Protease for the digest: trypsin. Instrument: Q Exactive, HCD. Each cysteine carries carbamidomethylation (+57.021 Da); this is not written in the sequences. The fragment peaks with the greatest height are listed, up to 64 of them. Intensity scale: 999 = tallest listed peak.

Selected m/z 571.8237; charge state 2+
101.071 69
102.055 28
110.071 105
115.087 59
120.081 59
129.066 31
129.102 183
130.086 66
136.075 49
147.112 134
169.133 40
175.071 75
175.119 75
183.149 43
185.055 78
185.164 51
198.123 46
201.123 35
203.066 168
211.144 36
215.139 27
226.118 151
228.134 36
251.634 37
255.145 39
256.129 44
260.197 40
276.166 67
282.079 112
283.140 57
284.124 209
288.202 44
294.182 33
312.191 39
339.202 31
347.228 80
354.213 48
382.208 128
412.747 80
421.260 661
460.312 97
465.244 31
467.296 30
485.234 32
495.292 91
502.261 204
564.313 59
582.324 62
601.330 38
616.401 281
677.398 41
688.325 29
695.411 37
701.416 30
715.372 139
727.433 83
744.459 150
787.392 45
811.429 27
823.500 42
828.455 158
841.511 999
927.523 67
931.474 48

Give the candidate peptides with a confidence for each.
1) DSVPQGVISLK - 99%

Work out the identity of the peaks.
147.11: y1+, 260.20: y2+, 347.23: y3+, 460.31: y4+, 616.40: y6+, 744.46: y7+, 841.51: y8+, 421.26: y8++, 203.07: b2+, 129.10: y1-H2O+, 130.09: y1-NH3+, 727.43: y7-NH3+, 823.50: y8-H2O+, 412.75: y8-NH3++, 185.06: b2-H2O+, 284.12: b3-H2O+, 175.07: a2+, 198.12: PQ-CO internal, 201.12: IS internal, 226.12: PQ internal, 283.14: PQG internal, 382.21: VPQG internal, 495.29: PQGVI internal, 582.32: PQGVIS internal, 101.07: immonium Q
Probable second peptide in the scan: STQAATQVVLNVPETR, 3+, precursor 571.98. Ions: 175.12: y1+, 276.17: y2+, 502.26: y4+, 601.33: y5+, 688.33: b7+, 715.37: y6+, 787.39: b8+, 828.46: y7+, 927.52: y8+